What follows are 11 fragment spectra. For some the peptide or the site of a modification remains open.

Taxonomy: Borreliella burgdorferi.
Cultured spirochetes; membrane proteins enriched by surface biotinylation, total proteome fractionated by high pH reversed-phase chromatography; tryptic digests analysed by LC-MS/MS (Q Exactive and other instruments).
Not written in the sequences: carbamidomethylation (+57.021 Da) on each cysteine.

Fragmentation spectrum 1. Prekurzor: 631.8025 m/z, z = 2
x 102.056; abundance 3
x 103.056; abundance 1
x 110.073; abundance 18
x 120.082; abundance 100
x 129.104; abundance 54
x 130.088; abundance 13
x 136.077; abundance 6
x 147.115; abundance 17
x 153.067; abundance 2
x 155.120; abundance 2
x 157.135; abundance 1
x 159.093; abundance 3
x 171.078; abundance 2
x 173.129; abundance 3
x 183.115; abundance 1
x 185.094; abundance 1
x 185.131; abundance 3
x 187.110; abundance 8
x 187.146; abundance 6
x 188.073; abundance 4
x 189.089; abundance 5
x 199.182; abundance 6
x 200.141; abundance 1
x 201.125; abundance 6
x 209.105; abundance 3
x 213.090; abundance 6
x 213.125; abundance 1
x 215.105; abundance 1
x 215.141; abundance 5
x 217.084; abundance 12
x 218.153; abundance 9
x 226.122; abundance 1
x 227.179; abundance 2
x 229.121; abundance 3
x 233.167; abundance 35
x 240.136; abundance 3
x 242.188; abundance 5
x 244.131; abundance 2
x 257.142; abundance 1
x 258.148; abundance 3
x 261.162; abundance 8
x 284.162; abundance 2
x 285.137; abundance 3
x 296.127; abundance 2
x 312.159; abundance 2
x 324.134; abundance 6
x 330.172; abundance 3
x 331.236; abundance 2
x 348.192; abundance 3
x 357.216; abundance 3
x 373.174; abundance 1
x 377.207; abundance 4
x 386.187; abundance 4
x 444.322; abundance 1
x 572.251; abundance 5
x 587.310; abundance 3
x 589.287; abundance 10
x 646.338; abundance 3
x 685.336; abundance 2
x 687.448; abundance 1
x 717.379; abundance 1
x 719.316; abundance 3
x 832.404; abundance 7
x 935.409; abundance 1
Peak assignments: no ion series assigned
Possible peptides: unknown
Measured neutral mass: 1261.590 Da

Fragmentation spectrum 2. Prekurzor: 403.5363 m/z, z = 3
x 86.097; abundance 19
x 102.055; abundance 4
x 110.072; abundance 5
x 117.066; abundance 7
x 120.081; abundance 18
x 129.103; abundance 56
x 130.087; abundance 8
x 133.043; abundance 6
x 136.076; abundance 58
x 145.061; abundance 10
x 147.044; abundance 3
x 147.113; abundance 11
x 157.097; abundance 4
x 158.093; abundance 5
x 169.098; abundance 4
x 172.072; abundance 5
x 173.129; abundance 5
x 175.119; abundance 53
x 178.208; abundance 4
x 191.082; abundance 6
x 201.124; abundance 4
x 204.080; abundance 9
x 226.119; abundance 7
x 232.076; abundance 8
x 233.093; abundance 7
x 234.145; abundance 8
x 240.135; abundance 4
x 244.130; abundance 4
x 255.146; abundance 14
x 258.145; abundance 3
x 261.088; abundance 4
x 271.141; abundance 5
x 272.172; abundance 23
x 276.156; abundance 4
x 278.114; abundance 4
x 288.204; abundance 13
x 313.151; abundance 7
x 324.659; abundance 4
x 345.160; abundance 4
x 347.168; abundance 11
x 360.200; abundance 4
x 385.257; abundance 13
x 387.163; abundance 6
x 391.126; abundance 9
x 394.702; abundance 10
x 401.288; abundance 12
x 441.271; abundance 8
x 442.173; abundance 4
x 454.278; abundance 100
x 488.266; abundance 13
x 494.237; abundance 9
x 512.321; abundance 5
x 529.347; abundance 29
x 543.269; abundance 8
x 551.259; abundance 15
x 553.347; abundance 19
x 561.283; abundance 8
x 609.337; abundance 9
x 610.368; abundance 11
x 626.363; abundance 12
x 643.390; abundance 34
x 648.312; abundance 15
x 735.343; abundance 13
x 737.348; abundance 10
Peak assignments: y1 +R at 175.12; y3 +GD at 347.17; y4 +F at 494.24; y5 +G at 551.26; y6 +P at 648.31; y6++ at 324.66; y7 +S at 735.34; b2 +CA at 232.08; b3 +I at 345.16; y1-NH3 at 158.09; a1 at 133.04; a2 at 204.08; L/I immonium at 86.10; F immonium at 120.08
Possible peptides:
1. CAIKSPGFGDR selected as M+1: 99%
Theoretical neutral mass: 1206.5815 Da | Measured neutral mass: 1207.587 Da (M+1 peak)

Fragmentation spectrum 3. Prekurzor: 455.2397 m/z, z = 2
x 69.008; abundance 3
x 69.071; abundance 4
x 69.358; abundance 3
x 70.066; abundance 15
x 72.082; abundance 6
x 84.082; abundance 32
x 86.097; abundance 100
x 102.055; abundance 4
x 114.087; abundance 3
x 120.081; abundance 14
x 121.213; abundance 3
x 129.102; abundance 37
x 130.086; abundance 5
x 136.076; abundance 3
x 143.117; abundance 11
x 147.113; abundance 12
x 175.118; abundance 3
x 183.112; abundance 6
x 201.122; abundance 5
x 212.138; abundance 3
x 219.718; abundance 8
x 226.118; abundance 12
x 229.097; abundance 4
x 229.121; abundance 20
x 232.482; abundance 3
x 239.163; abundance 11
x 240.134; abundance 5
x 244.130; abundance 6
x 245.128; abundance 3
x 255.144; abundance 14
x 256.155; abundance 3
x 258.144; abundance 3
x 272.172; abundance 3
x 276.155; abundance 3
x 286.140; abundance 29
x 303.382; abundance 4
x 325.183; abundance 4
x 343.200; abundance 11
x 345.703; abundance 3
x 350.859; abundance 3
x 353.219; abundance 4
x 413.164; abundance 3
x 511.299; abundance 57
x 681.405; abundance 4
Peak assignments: no ion series assigned
Possible peptides: not identified
Measured neutral mass: 908.465 Da

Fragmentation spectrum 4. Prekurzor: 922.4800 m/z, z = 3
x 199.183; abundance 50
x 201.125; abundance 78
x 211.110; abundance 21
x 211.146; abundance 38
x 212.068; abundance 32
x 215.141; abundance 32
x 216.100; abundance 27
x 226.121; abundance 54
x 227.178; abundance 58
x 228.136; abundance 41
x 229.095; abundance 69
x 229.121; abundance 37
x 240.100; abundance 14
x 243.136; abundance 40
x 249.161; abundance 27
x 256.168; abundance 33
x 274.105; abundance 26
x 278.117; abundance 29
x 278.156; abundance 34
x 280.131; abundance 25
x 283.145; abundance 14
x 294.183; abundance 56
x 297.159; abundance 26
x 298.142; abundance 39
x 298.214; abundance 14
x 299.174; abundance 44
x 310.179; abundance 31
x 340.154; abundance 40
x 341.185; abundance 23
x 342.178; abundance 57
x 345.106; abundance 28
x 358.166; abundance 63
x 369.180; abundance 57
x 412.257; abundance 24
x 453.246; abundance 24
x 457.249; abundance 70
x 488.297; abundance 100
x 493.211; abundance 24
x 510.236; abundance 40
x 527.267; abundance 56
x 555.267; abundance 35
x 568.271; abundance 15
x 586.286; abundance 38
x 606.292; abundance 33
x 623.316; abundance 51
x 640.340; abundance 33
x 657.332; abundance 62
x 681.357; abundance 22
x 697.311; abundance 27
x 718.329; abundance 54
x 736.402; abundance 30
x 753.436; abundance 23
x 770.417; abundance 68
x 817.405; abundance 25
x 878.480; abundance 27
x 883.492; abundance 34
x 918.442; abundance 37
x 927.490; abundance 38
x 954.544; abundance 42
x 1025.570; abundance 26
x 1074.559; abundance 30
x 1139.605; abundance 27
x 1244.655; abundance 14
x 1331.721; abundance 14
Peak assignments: y2 +FK at 294.18; y3 +Y at 457.25; y3++ at 229.12; y4 +E at 586.29; y5 +A at 657.33; y6 +L at 770.42; y7 +I at 883.49; y8 +A at 954.54; y9 +A at 1025.57; y10 +N at 1139.61; b2 +NN at 229.10; b3 +L at 342.18; b5 +NA at 527.27; b6 +I at 640.34; b7 +I at 753.44; y4-H2O at 568.27; b2-NH3 at 212.07; b5-NH3 at 510.24; b6-NH3 at 623.32; b7-NH3 at 736.40; IGG internal at 228.14; AAI internal at 256.17; AII internal at 298.21; LNA internal at 299.17; GGDD internal at 345.11; LNAI internal at 412.26
Possible peptides:
1. NNLNAIIIIGGDDSNTNAAILAEYFK selected as M+1: 60%
2. NNLNAIIIIGGDDSN(deam)TNAAILAEYFK: 25%
Deamidation and a 13C precursor both add about 1 Da.
Measured neutral mass: 2764.418 Da (M+1 peak)

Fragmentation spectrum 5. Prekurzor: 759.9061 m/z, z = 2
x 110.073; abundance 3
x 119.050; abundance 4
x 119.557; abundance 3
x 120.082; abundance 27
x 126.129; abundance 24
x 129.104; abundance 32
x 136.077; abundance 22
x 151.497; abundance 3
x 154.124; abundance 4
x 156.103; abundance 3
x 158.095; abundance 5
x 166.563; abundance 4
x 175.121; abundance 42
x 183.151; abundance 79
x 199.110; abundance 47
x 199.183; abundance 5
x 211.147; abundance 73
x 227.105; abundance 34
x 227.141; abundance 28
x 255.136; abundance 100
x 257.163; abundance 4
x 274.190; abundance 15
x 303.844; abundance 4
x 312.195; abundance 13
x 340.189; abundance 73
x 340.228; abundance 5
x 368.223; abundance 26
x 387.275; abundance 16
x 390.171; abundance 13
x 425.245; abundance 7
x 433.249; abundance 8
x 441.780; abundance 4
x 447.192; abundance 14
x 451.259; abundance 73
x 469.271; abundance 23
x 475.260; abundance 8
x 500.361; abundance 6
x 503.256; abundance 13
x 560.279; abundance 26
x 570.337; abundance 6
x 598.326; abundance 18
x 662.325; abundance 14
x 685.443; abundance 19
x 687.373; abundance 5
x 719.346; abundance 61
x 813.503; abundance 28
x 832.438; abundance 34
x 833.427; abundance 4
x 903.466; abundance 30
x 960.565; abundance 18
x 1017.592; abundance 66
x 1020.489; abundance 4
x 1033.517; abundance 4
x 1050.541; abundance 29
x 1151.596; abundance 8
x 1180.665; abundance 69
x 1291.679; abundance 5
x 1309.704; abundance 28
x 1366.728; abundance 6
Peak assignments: no ion series assigned
Possible peptides: unassigned
Measured neutral mass: 1517.798 Da

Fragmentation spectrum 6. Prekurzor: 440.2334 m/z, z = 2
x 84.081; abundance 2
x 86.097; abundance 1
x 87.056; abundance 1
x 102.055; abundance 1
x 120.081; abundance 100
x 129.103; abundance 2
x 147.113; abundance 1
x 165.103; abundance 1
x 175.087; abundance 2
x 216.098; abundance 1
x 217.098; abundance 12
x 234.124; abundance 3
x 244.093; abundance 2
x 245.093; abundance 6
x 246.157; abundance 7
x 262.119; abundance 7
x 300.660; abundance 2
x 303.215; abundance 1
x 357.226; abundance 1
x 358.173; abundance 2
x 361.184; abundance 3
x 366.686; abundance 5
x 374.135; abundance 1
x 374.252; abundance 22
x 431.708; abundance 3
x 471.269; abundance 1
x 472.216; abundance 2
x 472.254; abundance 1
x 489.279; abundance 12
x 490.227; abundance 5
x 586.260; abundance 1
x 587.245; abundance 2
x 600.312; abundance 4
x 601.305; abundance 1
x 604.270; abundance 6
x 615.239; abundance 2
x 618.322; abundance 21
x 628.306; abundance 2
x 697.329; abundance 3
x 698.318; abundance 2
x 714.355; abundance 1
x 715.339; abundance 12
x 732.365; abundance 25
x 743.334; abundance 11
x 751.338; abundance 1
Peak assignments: y2 +AR at 246.16; y3 +K at 374.25; y4 +N(deam) at 489.28; y5 +E at 618.32; y3-NH3 at 357.23; y4-H2O at 471.27; y4-NH3 at 472.25; y5-H2O at 600.31; y5-NH3 at 601.31; y5-H2O++ at 300.66; b4-NH3++ at 244.09; a3 at 361.18; K-NH3 immonium at 84.08; E immonium at 102.06
Possible peptides:
1. KMEN(deam)KAR selected as M+2: 99%
Theoretical neutral mass: 876.4487 Da | Measured neutral mass: 878.452 Da (M+2 peak)

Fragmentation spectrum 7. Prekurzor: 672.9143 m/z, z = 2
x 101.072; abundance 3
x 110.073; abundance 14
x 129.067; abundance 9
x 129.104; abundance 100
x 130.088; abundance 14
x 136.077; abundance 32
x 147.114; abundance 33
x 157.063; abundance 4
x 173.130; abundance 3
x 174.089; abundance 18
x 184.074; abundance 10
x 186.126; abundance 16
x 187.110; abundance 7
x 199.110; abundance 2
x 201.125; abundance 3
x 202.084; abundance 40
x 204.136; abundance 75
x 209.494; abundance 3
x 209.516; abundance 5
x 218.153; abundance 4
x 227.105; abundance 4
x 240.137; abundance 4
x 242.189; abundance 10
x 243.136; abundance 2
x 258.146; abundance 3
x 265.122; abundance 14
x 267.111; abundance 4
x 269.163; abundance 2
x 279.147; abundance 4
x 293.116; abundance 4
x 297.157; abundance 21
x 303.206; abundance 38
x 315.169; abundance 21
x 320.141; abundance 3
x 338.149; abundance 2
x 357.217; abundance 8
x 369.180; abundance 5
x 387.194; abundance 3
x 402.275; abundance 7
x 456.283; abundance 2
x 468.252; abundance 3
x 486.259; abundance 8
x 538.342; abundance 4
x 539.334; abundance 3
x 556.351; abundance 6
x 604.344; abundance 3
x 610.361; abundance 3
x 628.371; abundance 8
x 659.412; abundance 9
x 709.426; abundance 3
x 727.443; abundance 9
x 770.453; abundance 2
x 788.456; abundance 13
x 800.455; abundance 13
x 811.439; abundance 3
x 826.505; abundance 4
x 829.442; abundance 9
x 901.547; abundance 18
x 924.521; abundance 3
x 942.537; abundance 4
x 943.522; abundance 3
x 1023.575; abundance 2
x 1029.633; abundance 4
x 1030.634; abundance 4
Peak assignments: no ion series assigned
Possible peptides: none found
Measured neutral mass: 1343.814 Da

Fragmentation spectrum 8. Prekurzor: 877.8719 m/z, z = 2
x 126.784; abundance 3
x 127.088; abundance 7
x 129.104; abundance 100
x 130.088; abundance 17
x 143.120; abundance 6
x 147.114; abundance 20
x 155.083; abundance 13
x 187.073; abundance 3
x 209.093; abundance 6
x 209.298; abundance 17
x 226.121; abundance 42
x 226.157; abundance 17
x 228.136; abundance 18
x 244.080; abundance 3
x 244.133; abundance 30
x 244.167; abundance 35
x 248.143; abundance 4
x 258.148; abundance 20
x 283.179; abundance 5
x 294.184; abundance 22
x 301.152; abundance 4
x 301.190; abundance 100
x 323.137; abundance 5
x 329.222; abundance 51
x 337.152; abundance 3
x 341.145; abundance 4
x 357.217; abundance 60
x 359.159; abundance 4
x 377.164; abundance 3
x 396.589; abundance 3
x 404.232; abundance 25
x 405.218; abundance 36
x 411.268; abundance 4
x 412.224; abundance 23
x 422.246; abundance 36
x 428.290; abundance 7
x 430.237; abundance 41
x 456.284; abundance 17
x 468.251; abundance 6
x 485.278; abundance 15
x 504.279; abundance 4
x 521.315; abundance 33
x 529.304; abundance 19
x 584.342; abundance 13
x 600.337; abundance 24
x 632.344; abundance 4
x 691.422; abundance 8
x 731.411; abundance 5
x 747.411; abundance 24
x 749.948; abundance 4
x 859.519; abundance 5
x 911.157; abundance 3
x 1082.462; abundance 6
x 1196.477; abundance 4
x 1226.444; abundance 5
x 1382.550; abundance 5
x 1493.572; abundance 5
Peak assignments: no ion series assigned
Possible peptides: none found
Measured neutral mass: 1753.729 Da

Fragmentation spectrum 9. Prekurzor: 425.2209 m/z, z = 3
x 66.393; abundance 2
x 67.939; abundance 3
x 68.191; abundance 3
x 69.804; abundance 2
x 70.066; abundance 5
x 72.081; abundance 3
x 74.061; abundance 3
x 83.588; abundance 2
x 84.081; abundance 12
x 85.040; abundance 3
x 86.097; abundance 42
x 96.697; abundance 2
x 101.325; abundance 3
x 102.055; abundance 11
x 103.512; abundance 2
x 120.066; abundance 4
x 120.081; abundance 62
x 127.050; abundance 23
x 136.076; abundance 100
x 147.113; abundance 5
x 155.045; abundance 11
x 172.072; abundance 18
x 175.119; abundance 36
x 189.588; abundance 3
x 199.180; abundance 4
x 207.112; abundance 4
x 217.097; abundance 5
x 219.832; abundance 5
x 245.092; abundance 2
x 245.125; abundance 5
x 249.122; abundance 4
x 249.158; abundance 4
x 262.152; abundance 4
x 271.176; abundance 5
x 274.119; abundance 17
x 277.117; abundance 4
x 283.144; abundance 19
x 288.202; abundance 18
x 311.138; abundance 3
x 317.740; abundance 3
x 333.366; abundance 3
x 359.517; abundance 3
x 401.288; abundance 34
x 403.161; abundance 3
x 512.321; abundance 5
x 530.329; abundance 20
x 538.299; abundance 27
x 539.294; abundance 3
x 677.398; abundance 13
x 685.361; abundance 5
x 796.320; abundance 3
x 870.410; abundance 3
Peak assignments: y1 +R at 175.12; y2 +I at 288.20; y3 +L at 401.29; y4 +E at 530.33; y5 +F at 677.40; y2-NH3 at 271.18; y4-H2O at 512.32; FE-CO internal at 249.12; FE internal at 277.12; P immonium at 70.07; V immonium at 72.08; L/I immonium at 86.10; E immonium at 102.06; F immonium at 120.08
Possible peptides:
1. (ac)-NPN(deam)EVFELIR: 50%
2. (ac)-N(deam)PNEVFELIR: 45%
The site of the modification is ambiguous.
Measured neutral mass: 1272.641 Da

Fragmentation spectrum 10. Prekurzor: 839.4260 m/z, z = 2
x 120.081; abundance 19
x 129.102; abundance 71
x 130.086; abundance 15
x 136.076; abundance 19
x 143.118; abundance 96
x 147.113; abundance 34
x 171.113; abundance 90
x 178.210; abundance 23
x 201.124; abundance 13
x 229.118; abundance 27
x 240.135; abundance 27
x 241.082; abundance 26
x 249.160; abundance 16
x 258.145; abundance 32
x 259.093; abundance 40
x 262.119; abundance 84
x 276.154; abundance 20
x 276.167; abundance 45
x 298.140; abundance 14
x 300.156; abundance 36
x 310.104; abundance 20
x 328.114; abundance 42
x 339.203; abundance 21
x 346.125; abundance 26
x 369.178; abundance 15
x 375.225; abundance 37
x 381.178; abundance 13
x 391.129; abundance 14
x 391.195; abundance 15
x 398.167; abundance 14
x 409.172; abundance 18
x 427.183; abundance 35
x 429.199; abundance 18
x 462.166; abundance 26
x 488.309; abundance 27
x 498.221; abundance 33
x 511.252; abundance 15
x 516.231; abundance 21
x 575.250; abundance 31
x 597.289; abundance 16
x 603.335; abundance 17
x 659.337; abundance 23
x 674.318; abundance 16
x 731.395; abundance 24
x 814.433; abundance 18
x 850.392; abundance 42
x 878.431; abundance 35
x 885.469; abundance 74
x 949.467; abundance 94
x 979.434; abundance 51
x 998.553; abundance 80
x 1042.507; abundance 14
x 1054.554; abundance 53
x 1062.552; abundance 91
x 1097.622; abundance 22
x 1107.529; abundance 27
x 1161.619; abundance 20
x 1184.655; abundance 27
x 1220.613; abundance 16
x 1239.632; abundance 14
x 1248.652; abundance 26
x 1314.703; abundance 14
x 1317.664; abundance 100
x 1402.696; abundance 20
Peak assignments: y1 +K at 147.11; y2 +E at 276.15; y3 +V at 375.23; y4 +I at 488.31; y5 +D at 603.34; y6 +Q at 731.40; y7 +M(ox) at 878.43; y8 +A at 949.47; y9 +I at 1062.55; y10 +V at 1161.62; y11 +S at 1248.65; b2 +AV at 171.11; b3 +E at 300.16; b4 +E at 429.20; b5 +S at 516.23; y1-H2O at 129.10; y1-NH3 at 130.09; y2-H2O at 258.15; y7-CH4SO at 814.43; y8-CH4SO at 885.47; y9-CH4SO at 998.55; y10-CH4SO at 1097.62; y11-CH4SO at 1184.66; b5-H2O at 498.22; b6-H2O at 597.29; a2 at 143.12; EES-H2O internal at 328.11; EES internal at 346.13; M(ox)QD internal at 391.13; AM(ox)QD internal at 462.17
Possible peptides:
1. AVEESVIAM(ox)QDIVEK selected as M+1: 99%
Theoretical neutral mass: 1675.8339 Da | Measured neutral mass: 1676.837 Da (M+1 peak)

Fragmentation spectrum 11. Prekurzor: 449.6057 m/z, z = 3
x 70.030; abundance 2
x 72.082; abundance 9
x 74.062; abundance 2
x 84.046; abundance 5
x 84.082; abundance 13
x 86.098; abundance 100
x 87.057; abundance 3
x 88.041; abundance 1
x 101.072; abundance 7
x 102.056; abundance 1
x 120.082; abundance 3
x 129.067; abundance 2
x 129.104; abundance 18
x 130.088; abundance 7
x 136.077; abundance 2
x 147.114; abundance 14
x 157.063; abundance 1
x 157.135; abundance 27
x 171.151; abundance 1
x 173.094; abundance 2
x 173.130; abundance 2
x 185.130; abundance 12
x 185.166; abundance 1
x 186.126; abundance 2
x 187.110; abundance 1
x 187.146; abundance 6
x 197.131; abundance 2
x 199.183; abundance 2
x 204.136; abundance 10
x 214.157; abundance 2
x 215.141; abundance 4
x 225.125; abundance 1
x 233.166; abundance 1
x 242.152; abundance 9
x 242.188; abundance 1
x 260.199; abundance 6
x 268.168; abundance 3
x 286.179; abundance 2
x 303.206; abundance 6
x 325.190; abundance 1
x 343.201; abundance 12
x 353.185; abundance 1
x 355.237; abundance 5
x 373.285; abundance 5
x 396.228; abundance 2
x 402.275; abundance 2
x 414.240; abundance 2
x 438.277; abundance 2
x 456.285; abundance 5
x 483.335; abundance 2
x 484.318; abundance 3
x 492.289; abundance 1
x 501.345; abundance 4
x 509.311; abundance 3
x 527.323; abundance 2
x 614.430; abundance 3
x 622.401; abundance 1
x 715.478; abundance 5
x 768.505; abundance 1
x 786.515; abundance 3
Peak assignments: y1 +K at 147.11; y1++ at 74.06; y2 +L at 260.20; y4 +IQ at 501.35; y5 +L at 614.43; y6 +T at 715.48; b2 +LQ at 242.15; y1-H2O at 129.10; y1-NH3 at 130.09; y2-H2O at 242.19; y4-H2O at 483.34; y4-NH3 at 484.32; b2-NH3 at 225.13; a2 at 214.16; TL-CO internal at 187.15; TL-H2O internal at 197.13; TL internal at 215.14; LIQ internal at 355.24; TLIQ internal at 456.29; Q-NH3 immonium at 84.05; K-NH3 immonium at 84.08; L/I immonium at 86.10; Q immonium at 101.07; F immonium at 120.08
Possible peptides:
1. LQN(deam)KFTLIQLK: 75%
2. LQNKFTLIQLK selected as M+1: 20%
Deamidation and a 13C precursor both add about 1 Da.
Measured neutral mass: 1345.795 Da